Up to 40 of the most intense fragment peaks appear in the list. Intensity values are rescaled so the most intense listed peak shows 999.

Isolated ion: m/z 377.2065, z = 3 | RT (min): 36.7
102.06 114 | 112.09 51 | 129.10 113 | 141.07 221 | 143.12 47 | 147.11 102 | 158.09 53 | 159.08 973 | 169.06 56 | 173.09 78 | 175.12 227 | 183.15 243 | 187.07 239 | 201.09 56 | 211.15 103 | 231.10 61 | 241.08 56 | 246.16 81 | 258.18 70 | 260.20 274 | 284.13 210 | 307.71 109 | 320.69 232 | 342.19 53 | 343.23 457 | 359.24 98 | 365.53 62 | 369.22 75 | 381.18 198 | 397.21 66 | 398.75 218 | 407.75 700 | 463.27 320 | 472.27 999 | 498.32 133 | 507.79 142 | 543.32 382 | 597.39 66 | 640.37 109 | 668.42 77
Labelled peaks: y1+ at 175.12, y2+ at 246.16, y3+ at 359.24, y4++ at 258.18, y5++ at 307.71, y6++ at 343.23, y7++ at 407.75, y8++ at 472.27, y9++ at 507.79, b2+ at 187.07, y1-NH3+ at 158.09, y4-NH3+ at 498.32, y5-NH3+ at 597.39, y6-NH3+ at 668.42, y7-H2O++ at 398.75, y8-H2O++ at 463.27, b2-H2O+ at 169.06, a2+ at 159.08, AE-CO internal at 173.09, AE internal at 201.09, immonium E at 102.06, immonium R-NH3 at 112.09
Assignment: DAEEAVRIAR (0.99)
Modifications: none
Theoretical neutral mass: 1128.5887 Da
Intensity explained: 67%
Protein: Propionyl-CoA carboxylase alpha chain, mitochondrial (PCCA, P05165)
Stretches of unproven order: none

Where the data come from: Sample organism: Homo sapiens. The sample: method: Q Exactive, LC-MS/MS. Cleaved with trypsin. Which fragmentation method? HCD.